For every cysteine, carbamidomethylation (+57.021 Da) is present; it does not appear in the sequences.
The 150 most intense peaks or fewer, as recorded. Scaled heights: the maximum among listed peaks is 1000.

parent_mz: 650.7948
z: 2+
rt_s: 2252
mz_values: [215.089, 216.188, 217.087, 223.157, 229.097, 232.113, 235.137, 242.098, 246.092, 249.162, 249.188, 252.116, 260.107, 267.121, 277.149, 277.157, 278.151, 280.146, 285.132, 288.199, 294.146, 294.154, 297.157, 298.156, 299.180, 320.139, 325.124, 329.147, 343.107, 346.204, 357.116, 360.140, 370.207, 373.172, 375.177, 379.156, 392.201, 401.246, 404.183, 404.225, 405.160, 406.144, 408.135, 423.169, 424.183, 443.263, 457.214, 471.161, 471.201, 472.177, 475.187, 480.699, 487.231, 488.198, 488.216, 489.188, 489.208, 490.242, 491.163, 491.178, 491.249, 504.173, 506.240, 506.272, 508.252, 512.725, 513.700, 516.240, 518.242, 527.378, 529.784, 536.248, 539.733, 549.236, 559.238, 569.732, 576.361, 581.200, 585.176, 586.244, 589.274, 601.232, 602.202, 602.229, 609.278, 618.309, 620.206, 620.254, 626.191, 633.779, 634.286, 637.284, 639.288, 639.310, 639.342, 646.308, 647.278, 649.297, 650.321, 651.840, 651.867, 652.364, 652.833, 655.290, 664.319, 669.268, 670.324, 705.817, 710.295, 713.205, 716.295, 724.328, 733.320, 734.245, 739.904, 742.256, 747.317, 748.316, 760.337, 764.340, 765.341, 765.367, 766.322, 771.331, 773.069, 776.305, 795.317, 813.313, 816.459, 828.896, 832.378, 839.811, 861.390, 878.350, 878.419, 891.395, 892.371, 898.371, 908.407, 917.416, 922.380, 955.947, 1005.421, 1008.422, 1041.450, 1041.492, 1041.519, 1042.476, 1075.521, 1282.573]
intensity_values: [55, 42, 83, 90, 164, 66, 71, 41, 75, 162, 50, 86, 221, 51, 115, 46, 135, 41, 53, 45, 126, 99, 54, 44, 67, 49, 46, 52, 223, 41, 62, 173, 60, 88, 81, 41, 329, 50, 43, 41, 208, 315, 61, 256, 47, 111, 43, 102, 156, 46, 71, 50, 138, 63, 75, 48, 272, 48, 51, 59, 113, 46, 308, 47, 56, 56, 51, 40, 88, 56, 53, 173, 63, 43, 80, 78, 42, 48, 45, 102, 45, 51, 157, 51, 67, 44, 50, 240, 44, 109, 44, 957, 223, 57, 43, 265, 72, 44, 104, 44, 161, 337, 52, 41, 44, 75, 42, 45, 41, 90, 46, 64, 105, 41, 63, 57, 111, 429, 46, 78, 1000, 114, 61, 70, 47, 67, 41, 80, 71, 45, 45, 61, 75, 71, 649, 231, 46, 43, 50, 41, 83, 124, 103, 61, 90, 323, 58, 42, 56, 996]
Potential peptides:
1) QMYLQMNNMK, probability 99%
PTMs: none; Precursor mass error: -1.8 ppm; Intensity explained: 44%; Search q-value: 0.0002; Measured neutral mass: 1299.575 Da; Order not fixed by the main ion series: Q1-M2, M9-K10
Peak labels: 232.113 a2, 242.098 b2-H2O, 246.092 internal MN, 249.162 internal YL-CO, 260.107 b2, 277.157 internal YL, 278.151 y2, 375.177 y3-NH3, 392.201 y3, 405.160 b3-H2O, 406.144 b3-NH3, 423.169 b3, 487.231 internal LQMN, 489.208 y4-NH3, 491.178 internal MNNM, 506.240 y4, 512.725 y8-NH3(2+), 518.242 b4-H2O, 536.248 b4, 620.254 y5-NH3, 637.284 y5, 646.308 b5-H2O, 647.278 b5-NH3, 664.319 b5, 748.316 y6-NH3, 765.341 y6, 861.390 y7-NH3, 878.419 y7, 891.395 b7-H2O, 892.371 b7-NH3, 1005.421 b8-H2O, 1041.492 y8

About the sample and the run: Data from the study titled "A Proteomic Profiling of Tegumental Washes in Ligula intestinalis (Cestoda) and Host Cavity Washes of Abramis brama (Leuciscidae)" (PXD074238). The study characterises the host–parasite interface between Ligula intestinalis plerocercoids and their fish host, the common bream. Proteomes of tegumental washes from the parasite surface and of body cavity washes from infected and uninfected bream were compared, with each sample run in duplicate. Sample conditions: extract: PBS wash with protease inhibitors. Protein digestion was performed with trypsin. Mass spectrometer: timsTOF Pro.